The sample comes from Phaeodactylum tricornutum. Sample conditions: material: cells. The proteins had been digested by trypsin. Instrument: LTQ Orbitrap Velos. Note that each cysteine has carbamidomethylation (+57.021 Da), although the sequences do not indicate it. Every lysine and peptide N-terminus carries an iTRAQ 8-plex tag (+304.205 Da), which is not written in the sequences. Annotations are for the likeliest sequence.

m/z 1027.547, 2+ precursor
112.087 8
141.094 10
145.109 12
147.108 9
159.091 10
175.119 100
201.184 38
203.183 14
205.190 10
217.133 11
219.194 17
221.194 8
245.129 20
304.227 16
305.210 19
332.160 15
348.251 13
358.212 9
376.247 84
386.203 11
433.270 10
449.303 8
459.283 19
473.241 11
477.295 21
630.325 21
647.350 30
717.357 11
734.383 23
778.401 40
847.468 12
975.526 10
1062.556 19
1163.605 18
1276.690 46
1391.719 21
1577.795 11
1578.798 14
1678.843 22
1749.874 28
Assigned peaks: 175.119 = y1, 647.350 = y5, 734.383 = y6, 847.468 = y7, 975.526 = y8, 1062.556 = y9, 1163.605 = y10, 1276.690 = y11, 1391.719 = y12, 1577.795 = y13, 1678.843 = y14, 376.247 = b1, 477.295 = b2, 778.401 = b4, 386.203 = y3-NH3, 630.325 = y5-NH3, 717.357 = y6-NH3, 459.283 = b2-H2O, 348.251 = a1, 449.303 = a2, 217.133 = int. PF-CO, 245.129 = int. PF, 332.160 = int. SPF, 358.212 = int. PFL, 473.241 = int. PFLD, 112.087 = imm. R-NH3, 159.091 = imm. W, 305.210 = cleaved tag, 1578.798 = y13 isotope
Peptide: ATWDLTSQISPFLDR - confident, 99%
PTMs: only the fixed ones; Calculated monoisotopic mass: 2053.0787 Da; Intensity explained: 79%; Backbone bonds with an ion: 11 of 14; Protein's organism: Phaeodactylum tricornutum